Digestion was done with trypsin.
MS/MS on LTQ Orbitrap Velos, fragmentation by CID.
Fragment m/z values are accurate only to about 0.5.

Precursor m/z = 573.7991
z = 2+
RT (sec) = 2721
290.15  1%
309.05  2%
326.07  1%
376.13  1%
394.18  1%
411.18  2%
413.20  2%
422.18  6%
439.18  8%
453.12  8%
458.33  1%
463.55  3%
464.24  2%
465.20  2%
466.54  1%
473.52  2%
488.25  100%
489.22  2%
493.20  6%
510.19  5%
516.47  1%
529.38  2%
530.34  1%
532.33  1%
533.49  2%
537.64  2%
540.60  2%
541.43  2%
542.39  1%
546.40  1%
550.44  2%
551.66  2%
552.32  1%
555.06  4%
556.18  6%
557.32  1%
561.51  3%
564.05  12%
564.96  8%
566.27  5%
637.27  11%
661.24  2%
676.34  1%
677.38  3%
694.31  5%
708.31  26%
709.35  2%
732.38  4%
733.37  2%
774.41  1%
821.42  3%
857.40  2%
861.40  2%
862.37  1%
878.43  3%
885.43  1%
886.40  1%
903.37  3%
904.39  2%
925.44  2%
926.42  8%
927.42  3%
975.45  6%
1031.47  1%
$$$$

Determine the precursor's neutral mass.
The value is 1145.584 Da, the product of (m/z − 1.00728) and 2.

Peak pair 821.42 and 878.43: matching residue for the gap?
The separation is 57.01, consistent with glycine (G) at residue mass 57.02.

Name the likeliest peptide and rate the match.
GNPGIAALYDR
Match confidence: almost certain, 99%

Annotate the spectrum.
y3 453.12
y4 566.27
y5 637.27
y6 708.31
y7 821.42
y8 878.43
y9 975.45
y9^2 488.25
b5 439.18
b6 510.19
b8 694.31
y8-NH3 861.40
b4-NH3 309.05
b5-NH3 422.18
b6-NH3 493.20
b8-NH3 677.38
y6 iso1 709.35
y8-NH3 iso1 862.37

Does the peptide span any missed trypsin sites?
No, none.